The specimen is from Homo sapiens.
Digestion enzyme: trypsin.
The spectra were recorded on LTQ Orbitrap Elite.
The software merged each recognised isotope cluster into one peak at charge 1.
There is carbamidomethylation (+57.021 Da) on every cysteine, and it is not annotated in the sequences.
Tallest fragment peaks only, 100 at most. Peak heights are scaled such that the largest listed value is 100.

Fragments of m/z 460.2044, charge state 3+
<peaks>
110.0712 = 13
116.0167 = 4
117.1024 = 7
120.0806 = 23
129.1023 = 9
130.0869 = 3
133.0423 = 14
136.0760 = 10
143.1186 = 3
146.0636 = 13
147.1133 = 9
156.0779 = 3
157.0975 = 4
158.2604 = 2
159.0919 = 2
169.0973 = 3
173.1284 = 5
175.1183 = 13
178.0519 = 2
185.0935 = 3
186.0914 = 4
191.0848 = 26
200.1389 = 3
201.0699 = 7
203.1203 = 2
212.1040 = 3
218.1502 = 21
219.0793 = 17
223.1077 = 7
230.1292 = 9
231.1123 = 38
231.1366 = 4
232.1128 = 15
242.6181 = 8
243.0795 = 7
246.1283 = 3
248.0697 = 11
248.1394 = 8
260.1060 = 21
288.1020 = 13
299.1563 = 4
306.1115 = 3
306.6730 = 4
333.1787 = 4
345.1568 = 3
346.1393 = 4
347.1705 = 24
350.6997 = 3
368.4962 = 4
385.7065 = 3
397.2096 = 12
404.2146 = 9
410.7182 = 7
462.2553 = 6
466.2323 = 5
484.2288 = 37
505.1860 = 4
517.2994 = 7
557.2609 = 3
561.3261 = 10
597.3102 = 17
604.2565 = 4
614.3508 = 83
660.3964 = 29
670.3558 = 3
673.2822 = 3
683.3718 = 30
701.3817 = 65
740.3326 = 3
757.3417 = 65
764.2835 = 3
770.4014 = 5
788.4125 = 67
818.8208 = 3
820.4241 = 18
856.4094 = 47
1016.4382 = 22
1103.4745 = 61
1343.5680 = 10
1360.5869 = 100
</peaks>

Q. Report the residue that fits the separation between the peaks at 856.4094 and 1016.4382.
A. The match is cysteine (C) with carbamidomethylation: gap 160.0288, residue mass 160.0306.

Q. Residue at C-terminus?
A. The residue is arginine (R).

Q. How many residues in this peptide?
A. 11 amino acid residues.

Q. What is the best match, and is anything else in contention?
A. QFSCVCLHGDR
Estimated confidence: almost certain, 99%
Not ruled out: none

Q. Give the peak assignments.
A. {"Imm-H": 110.0712, "Imm-F": 120.0806, "Imm-C(cam)": 133.0423, "y(1)": 175.1183, "y(4)^2": 242.6181, "a(2)": 248.1394, "y(5)^2": 299.1563, "b(3)-18": 345.1568, "b(3)-17": 346.1393, "y(3)": 347.1705, "y(9)^3": 368.4962, "y(4)": 484.2288, "b(4)-18": 505.1860, "y(5)": 597.3102, "b(5)-18": 604.2565, "y(6)": 757.3417, "b(6)-18": 764.2835, "y(7)": 856.4094, "y(8)": 1016.4382, "y(9)": 1103.4745}